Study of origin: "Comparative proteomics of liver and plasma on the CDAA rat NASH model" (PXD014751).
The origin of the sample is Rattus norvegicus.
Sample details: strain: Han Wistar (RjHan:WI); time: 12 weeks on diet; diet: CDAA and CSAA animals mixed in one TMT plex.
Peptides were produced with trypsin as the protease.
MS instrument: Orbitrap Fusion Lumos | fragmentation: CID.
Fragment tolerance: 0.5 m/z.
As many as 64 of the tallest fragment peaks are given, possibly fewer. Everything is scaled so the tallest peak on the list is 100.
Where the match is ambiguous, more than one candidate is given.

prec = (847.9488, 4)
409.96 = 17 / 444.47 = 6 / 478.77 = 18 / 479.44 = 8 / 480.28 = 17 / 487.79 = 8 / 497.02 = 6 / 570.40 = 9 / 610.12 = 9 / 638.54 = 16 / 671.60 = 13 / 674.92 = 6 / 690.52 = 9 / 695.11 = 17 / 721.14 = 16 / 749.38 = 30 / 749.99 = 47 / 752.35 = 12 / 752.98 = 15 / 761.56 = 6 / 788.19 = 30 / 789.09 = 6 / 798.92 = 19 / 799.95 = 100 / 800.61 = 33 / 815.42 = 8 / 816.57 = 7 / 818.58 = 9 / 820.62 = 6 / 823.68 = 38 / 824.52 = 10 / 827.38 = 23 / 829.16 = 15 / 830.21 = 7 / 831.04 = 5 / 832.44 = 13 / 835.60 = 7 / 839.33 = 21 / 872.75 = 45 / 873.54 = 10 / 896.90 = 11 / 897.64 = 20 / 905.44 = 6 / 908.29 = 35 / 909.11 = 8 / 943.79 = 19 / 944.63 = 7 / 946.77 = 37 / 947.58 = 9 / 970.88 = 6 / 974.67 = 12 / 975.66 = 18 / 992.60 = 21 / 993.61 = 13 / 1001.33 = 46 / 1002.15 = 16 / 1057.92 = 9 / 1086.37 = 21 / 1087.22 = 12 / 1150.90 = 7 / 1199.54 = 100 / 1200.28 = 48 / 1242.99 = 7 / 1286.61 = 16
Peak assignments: b5²⁺ at 409.96 | b2 at 480.28 | b7²⁺ at 497.02 | b9²⁺ at 610.12 | b10²⁺ at 638.54 | y13²⁺ at 671.60 | b4 at 690.52 | b11²⁺ at 695.11 | y14²⁺ at 721.14 | y15²⁺ at 749.38 | b12²⁺ at 752.35 | b13²⁺ at 788.19 | y16²⁺ at 798.92 | y24³⁺ at 799.95 | b5 at 818.58 | b14²⁺ at 823.68 | y17²⁺ at 872.75 | b15²⁺ at 896.90 | b6 at 905.44 | y18²⁺ at 908.29 | y19²⁺ at 943.79 | b16²⁺ at 946.77 | b7 at 992.60 | b7 iso1 at 993.61 | y20²⁺ at 1001.33 | y21²⁺ at 1057.92 | y22²⁺ at 1086.37 | y23²⁺ at 1150.90 | y24²⁺ at 1199.54 | y25²⁺ at 1242.99 | y26²⁺ at 1286.61
ID: [TMT6plex]-HLPLQSSPEGLDAAFVGVPLDTGTSNRPGAR (confidence 0.99)
Modifications: a TMT 6/10/11-plex tag on the N-terminus
Calculated mass: 3387.7738 Da
Precursor mass error: -2.3 ppm
Bonds covered: 16 of 30
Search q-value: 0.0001
Taxon: Rattus norvegicus
Residues the ladder does not order: H1-L2, P3-L4, P19-R31